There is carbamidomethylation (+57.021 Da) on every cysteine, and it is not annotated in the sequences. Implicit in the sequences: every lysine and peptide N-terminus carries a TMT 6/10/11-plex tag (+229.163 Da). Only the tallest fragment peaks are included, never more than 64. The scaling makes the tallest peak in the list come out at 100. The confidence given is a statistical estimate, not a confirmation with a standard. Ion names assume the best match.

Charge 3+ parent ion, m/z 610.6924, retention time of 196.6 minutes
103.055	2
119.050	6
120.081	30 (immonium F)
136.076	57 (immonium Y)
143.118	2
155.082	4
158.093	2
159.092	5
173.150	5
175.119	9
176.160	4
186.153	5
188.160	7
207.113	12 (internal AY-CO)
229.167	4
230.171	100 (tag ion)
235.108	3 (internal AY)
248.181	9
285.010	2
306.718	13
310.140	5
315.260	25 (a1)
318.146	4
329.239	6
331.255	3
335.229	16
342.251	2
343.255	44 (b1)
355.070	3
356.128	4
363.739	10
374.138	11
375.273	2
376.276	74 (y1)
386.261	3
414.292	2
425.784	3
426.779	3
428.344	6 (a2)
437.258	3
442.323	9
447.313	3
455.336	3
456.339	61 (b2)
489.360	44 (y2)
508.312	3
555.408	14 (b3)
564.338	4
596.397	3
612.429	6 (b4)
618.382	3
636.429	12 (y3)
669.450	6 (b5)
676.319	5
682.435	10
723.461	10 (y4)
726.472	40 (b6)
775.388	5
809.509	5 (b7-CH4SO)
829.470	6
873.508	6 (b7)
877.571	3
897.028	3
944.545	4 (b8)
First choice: LIVGGGM[Oxidation]AYSFLK - confident
Modified residues: oxidation on M7 | Formula: C80[13C]8H142N16[15N]2O21S | Calculated monoisotopic mass: 1829.0527 Da | Share of listed intensity explained: 72% | Bond coverage: 12 of 12 | Measured neutral mass: 1829.055 Da | Residues the ladder does not order: none

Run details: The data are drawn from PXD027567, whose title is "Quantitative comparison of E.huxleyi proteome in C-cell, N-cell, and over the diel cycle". Organism(s): Emiliania huxleyi. Digestion enzyme: trypsin. Which instrument and fragmentation? Q Exactive HF and HCD.